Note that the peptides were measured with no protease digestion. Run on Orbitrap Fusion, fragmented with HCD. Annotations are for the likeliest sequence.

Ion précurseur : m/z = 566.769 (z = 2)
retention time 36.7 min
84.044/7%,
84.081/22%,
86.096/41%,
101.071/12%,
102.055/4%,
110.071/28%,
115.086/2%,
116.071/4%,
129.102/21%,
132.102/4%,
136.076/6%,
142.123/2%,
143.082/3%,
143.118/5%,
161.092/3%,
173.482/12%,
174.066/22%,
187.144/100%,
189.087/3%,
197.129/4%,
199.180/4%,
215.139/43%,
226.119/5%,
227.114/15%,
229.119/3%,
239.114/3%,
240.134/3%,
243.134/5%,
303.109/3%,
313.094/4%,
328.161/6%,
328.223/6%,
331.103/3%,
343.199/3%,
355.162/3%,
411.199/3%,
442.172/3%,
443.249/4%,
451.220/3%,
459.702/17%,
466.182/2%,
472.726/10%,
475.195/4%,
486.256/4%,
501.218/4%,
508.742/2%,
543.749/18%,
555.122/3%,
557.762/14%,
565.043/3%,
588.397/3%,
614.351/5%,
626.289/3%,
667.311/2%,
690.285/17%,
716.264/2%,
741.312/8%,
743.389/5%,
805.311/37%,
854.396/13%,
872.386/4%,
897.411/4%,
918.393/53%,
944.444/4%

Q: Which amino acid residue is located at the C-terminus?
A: The residue is alanine (A).

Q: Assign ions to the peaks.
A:
y2 227.11
y3 328.16
y4 475.20
y6 690.29
y7 805.31
y8 918.39
y8 2+ 459.70
b2 215.14
b3 328.22
b4 443.25
y4-CH4SO 411.20
y6-CH4SO 626.29
y7-CH4SO 741.31
y8-CH4SO 854.40
b2-H2O 197.13
a2 187.14
prec-H2O 2+ 557.76
int(LD) 229.12
int(TH) 239.11
Imm-Q-NH3 84.04
Imm-L/I 86.10
Imm-Q 101.07
Imm-H 110.07

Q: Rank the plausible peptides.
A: TLLDSQM(+15.99)THA
Probability correct: 99%